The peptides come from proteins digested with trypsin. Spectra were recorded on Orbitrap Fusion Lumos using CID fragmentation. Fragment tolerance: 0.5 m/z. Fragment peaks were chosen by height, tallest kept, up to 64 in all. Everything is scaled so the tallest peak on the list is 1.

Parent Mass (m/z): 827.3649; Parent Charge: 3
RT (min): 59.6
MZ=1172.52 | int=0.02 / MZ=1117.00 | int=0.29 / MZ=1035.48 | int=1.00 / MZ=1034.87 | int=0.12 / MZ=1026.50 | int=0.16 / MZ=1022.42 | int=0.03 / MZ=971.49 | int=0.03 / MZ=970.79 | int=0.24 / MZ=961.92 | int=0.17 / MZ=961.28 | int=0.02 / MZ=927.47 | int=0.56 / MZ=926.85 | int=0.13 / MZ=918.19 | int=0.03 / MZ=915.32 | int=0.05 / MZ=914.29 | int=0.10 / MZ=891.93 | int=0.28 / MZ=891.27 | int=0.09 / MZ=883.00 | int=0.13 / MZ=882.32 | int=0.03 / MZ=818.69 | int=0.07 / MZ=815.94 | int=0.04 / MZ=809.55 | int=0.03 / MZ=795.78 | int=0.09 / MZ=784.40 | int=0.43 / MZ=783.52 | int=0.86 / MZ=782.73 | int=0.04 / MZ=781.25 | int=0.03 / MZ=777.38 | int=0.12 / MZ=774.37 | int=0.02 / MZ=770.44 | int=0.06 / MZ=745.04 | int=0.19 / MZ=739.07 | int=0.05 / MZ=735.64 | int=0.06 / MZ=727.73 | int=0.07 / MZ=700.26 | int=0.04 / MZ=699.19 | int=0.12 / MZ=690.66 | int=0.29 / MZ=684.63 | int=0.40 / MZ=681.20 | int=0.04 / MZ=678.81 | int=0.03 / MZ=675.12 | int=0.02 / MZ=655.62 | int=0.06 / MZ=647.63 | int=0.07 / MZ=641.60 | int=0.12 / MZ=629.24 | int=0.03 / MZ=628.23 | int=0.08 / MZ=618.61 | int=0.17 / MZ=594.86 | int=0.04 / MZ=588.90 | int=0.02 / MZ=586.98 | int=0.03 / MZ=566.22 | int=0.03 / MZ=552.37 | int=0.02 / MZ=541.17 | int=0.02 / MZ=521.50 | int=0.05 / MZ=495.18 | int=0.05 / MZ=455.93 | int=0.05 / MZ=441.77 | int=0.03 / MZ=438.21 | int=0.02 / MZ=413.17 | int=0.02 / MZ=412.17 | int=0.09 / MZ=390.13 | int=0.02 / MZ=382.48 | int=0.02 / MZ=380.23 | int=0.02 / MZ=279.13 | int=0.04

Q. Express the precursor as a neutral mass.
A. Applying (m/z − 1.00728) × 3 yields 2479.073 Da.

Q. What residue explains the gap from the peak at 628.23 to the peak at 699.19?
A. Between the peaks lies a gap of 70.96, matching alanine (A), for which the residue mass is 71.04.

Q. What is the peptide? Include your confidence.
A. (+229.16)-AHGGPNFMMHSGISQASEYDD
Est. probability: 99%

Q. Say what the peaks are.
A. 412.17 y3 +YDD, 541.17 y4 +E, 628.23 y5 +S, 699.19 y6 +A, 914.29 y8 +SQ, 438.21 b2 +(+229.16)-AH, 495.18 b3 +G, 552.37 b4 +G, 1172.52 b9, 891.27 b15++, 926.85 b16++ +A, 618.61 b16+++, 970.79 b17++ +S, 1035.48 b18++ +E, 1117.00 b19++ +Y, 745.04 b19+++, 681.20 y6-H2O, 690.66 b18+++ or b11-NH3++, 783.52 b20+++ or b13++, 961.92 b17-NH3++ or b17-H2O++, 413.17 y3 iso1, 629.24 y5 iso1, 700.26 y6 iso1, 915.32 y8 iso1

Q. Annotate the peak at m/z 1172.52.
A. The peak at m/z 1172.52 is the ion b9, which here means the first 9 residues (AHGGPNFMM), charge 1+.

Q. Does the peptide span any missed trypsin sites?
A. None.